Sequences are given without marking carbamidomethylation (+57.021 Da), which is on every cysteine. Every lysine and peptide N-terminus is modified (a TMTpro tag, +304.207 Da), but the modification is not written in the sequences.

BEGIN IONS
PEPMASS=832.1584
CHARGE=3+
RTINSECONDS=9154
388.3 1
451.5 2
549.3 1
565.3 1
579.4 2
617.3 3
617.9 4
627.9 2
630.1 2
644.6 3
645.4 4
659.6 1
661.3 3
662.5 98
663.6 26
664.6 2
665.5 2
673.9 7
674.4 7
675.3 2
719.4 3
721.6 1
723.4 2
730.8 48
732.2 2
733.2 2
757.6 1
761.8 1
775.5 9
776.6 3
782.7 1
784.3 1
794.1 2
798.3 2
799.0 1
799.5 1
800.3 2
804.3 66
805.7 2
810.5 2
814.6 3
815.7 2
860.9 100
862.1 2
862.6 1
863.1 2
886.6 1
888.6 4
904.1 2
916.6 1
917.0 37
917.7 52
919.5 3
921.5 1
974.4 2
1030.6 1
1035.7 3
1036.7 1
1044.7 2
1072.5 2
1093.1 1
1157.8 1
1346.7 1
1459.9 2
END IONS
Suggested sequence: LVECIGQELIFLLPNK
Confidence: 0.99
Molecular formula: C103[13C]14H194N22[15N]4O30S
Theoretical neutral mass: 2493.4526 Da
Error: +0.3 ppm
Explained intensity: 75%
Backbone bonds with an ion: 8 of 15
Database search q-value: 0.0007
Source protein: Retinal-specific phospholipid-transporting ATPase ABCA4 (Abca4, O35600)
Position in protein: 1221-1236
Observed mass: 2493.453 Da
Stretches of unproven order: L1-I5, G6-E8, P14-N15
Labelled peaks: y1 (451.5), b8++ (617.3), y3-H2O (644.6), y3-NH3 (645.4), y3 (662.5), y3 13C (663.6), b9++ (673.9), b10++ (730.8), y4 (775.5), y4 13C (776.6), b11++ (804.3), b12++ (860.9), y5 (888.6), b13++ (917.0), b5 (919.5), y6 (1035.7), y6 13C (1036.7)

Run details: Derived from Mus musculus. Recorded for this sample: material: retina; mixed conditions: nine mouse strains at 4, 12 and 18 months, both sexes, plus pooled carrier channel. Proteins were subjected to digestion with trypsin. The instrument in this experiment was Orbitrap Eclipse; ions were fragmented by CID. Expect fragment mass errors of up to 0.5 m/z.